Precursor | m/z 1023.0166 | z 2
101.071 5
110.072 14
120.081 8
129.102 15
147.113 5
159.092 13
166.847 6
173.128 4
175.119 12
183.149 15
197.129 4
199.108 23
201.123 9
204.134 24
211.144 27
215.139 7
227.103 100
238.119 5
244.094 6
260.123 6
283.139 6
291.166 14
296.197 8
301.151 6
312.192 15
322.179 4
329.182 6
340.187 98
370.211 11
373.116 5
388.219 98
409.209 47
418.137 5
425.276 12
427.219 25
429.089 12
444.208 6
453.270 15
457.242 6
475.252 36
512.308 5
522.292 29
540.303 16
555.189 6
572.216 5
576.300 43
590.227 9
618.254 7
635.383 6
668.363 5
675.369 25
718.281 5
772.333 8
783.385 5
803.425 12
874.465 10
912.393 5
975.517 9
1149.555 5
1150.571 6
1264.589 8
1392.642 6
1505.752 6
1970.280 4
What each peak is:
m/z 147.113: y1 +K
m/z 204.134: y2 +G
m/z 291.166: y3 +S
m/z 388.219: y4 +P
m/z 475.252: y5 +S
m/z 576.300: y6 +T
m/z 675.369: y7 +V
m/z 803.425: y8 +Q
m/z 874.465: y9 +A
m/z 975.517: y10 +T
m/z 370.211: y4-H2O
m/z 457.242: y5-H2O
m/z 129.102: a1
m/z 283.139: int. TAQ-H2O
m/z 301.151: int. TAQ
m/z 322.179: int. PEI-H2O
m/z 329.182: int. SIQ
m/z 340.187: int. PEI
m/z 427.219: int. PEIS
m/z 444.208: int. SIQD
m/z 540.303: int. PEISI
m/z 668.363: int. PEISIQ
m/z 101.071: imm Q
Potential peptides: {"[Carbamyl]-IPEISIQDMTAQVTSPSGK": "confident, 99%"}
Precursor error: +1.9 ppm
Intensity explained: 49%
Bonds covered: 10 of 18
Protein match: Filamin-A (FLNA, P21333)
Taxon: Homo sapiens
Observed mass: 2044.019 Da
Stretches of unproven order: I1-M9

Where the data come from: The biological material was derived from Homo sapiens. The sample: clinical group: histologically normal; time: adult; material: platelets; extract: SDS-PAGE gel protein fractionation; method: gel fractionation, LTQ Orbitrap Velos; fraction: 28. Digested with trypsin. Fragmentation = HCD.